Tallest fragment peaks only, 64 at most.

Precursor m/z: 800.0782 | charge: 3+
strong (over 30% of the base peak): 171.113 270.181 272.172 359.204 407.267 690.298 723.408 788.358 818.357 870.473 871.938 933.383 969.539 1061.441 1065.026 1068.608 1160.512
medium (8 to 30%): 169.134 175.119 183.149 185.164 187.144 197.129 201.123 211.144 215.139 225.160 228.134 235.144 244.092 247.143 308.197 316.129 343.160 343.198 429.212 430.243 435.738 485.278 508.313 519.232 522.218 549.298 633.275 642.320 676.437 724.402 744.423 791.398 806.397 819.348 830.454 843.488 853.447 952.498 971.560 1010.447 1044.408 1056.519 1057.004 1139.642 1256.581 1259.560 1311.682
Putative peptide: GLVPPLVTTNFVVQDQGNC(+57.02)SPR (99%)
Modified residues: carbamidomethylation on C19
Chemical formula: C104H168N30O33S
Mass error: +0.7 ppm
Matched intensity: 58%
Backbone bonds with an ion: 14 of 21
From protein: Protein transport protein Sec24C (PSYICH_LOCUS13853, A0A9P0GGX3)
Position in protein: 614-635
Order taken from the database: G1-L2, P4-V7, T8-F11
Peak annotations: 169.134 = VP-CO internal; 171.113 = b(2); 175.119 = y(1); 183.149 = PL-CO internal; 197.129 = VP internal; 201.123 = VT internal; 211.144 = PL internal; 228.134 = VQ internal; 244.092 = QD internal; 247.143 = FV internal; 270.181 = b(3); 272.172 = y(2); 308.197 = PPL internal; 343.160 = VQD internal; 359.204 = y(3); 407.267 = LVPP internal; 508.313 = PPLVT internal; 519.232 = y(4); 522.218 = y(9)-H2O++; 633.275 = y(5); 676.437 = b(7); 690.298 = y(6); 818.357 = y(7); 933.383 = y(8); 1044.408 = y(9)-NH3; 1056.519 = y(19)-NH3++; 1061.441 = y(9); 1065.026 = y(19)++; 1139.642 = b(11); 1160.512 = y(10)

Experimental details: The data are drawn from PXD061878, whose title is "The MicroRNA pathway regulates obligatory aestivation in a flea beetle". The sample was sourced from Psylliodes chrysocephalus. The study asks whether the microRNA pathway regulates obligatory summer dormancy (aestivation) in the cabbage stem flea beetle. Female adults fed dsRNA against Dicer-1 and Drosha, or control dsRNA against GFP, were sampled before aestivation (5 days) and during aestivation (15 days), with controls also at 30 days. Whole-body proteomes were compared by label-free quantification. Sample details: material: whole body, adult females (pool of 4). Proteins were digested with trypsin. Spectra from Q Exactive, fragmentation method HCD.